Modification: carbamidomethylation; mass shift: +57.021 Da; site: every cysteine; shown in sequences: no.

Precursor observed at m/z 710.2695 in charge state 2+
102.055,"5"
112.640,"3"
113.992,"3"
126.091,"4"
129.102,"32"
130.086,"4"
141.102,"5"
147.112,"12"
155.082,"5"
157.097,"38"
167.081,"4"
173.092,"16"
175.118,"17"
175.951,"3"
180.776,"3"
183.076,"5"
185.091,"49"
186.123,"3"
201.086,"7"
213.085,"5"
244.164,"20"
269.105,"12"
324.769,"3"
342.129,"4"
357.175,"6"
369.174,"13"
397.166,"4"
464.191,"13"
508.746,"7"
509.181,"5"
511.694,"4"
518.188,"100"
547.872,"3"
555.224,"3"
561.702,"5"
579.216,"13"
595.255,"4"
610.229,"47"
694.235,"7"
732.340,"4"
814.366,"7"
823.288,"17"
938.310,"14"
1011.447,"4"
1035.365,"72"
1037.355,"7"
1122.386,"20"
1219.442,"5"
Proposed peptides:
#1 EAPSPDEDDCER	0.99
Chemical formula: C54H82N16O27S | Calculated monoisotopic mass: 1418.5256 Da | Precursor mass error: -0.8 ppm | Backbone bonds with an ion: 8 of 11 | Organism: Homo sapiens | Observed mass: 1418.524 Da
Fragment assignments: y8(2+) 518.188, y8 1035.365, internal-PS 185.091, y10(2+) 610.229, internal-PS-28 157.097, y9 1122.386, y1 175.118, y6 823.288, a2 173.092, y7 938.310, y3 464.191, y4 579.216, b2 201.086, y10 1219.442, internal-PD 213.085, a1 102.055, y9(2+) 561.702, b2-18 183.076, y8-18(2+) 509.181, internal-PDE 342.129, internal-PS-18 167.081

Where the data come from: The biological source of the sample is Homo sapiens. Tandem mass spectra were obtained by HCD.